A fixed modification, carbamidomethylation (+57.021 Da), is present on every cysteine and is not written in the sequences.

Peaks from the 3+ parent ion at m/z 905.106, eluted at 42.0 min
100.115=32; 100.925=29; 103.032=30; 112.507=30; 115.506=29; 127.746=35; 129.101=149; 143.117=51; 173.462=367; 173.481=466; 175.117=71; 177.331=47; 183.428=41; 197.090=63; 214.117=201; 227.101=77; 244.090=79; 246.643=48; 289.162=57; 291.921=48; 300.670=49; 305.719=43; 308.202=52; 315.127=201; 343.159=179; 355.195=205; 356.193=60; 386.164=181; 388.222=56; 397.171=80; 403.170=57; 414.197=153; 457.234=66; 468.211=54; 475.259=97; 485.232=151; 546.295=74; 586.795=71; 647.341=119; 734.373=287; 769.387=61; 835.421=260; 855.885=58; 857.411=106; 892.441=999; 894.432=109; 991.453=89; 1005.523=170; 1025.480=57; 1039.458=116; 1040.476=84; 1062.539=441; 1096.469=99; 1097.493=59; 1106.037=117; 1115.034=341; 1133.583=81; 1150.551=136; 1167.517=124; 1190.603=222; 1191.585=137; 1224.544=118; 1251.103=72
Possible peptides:
- VNEAAPEKPQDDTGAGAGLGTSTASVNR (confident)
Theoretical neutral mass: 2712.2951 Da
Share of listed intensity explained: 63%
Organism: Labeo rohita
Marked peaks:
100.115=32 "none"; 100.925=29 "none"; 103.032=30 "none"; 112.507=30 "none"; 115.506=29 "none"; 127.746=35 "none"; 129.101=149 "none"; 143.117=51 "none"; 173.462=367 "none"; 173.481=466 "none"; 175.117=71 "y(1)"; 177.331=47 "none"; 183.428=41 "none"; 197.090=63 "b(2)-NH3"; 214.117=201 "b(2)"; 227.101=77 "int(PE)"; 244.090=79 "int(NE)"; 246.643=48 "none"; 289.162=57 "y(2)"; 291.921=48 "none"; 300.670=49 "none"; 305.719=43 "none"; 308.202=52 "none"; 315.127=201 "int(NEA)"; 343.159=179 "b(3)"; 355.195=205 "int(PEK)"; 356.193=60 "none"; 386.164=181 "int(NEAA)"; 388.222=56 "none"; 397.171=80 "b(4)-NH3"; 403.170=57 "none"; 414.197=153 "b(4)"; 457.234=66 "a(5)"; 468.211=54 "none"; 475.259=97 "y(4)"; 485.232=151 "b(5)"; 546.295=74 "y(5)"; 586.795=71 "y(13)-H2O^2"; 647.341=119 "y(6)"; 734.373=287 "y(7)"; 769.387=61 "none"; 835.421=260 "y(8)"; 855.885=58 "none"; 857.411=106 "none"; 892.441=999 "y(9)"; 894.432=109 "none"; 991.453=89 "none"; 1005.523=170 "y(10)"; 1025.480=57 "none"; 1039.458=116 "none"; 1040.476=84 "none"; 1062.539=441 "y(11)"; 1096.469=99 "none"; 1097.493=59 "none"; 1106.037=117 "y(23)-H2O^2"; 1115.034=341 "y(23)^2"; 1133.583=81 "y(12)"; 1150.551=136 "y(24)^2"; 1167.517=124 "none"; 1190.603=222 "y(13)"; 1191.585=137 "none"; 1224.544=118 "none"; 1251.103=72 "none"

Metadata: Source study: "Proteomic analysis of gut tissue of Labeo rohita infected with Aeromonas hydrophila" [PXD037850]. The analysed material came from Labeo rohita. Experimental condition: material: intestine tissue; treatment: vehicle (PBS injection); time: 48 hours post infection. Protease used: trypsin. MS2 spectra: HCD, acquired on Orbitrap Fusion.